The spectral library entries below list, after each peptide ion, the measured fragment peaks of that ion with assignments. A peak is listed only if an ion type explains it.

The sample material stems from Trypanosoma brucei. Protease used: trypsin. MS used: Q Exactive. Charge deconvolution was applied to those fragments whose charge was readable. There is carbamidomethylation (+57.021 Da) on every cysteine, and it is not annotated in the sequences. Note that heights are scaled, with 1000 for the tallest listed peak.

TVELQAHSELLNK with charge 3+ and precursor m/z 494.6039
101.07/172 "immonium Q"
102.06/78 "immonium E"
110.07/50 "immonium H"
129.10/303 "y(1)-H2O"
130.09/75 "y(1)-NH3"
147.11/138 "y(1)"
173.13/1000 "a(2)"
201.12/184 "b(2)"
217.08/45 "internal SE"
244.13/63 "y(2)-NH3"
261.16/138 "y(2)"
330.17/40 "b(3)"
511.28/44 "y(9)-H2O++"
703.40/94 "y(6)"
840.46/146 "y(7)"
911.50/115 "y(8)"
1022.53/128 "y(9)-NH3"
1039.55/81 "y(9)"
1152.64/78 "y(10)"
1263.67/159 "y(11)-H2O"
1281.68/160 "y(11)"
Confidence: 99%

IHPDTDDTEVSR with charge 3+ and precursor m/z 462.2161
102.06/584 "immonium E"
110.07/721 "immonium H"
175.12/898 "y(1)"
251.15/794 "b(2)"
262.15/500 "y(2)"
361.22/1000 "y(3)"
490.26/731 "y(4)"
591.31/372 "y(5)"
Confidence: 99%

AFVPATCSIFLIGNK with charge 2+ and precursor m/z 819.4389
120.08/437 "immonium F"
129.10/153 "y(1)-H2O"
141.10/216 "internal PA-CO"
147.11/86 "y(1)"
169.10/185 "internal PA"
191.12/446 "a(2)"
219.11/750 "b(2)"
261.16/45 "y(2)"
270.14/108 "internal PAT"
318.18/318 "b(3)"
431.26/96 "y(4)"
544.35/89 "y(5)"
691.41/111 "y(6)"
1051.55/117 "y(9)"
1152.60/188 "y(10)"
1223.64/61 "y(11)"
1302.68/190 "b(12)-H2O"
1320.70/1000 "b(12)"
Confidence: 99%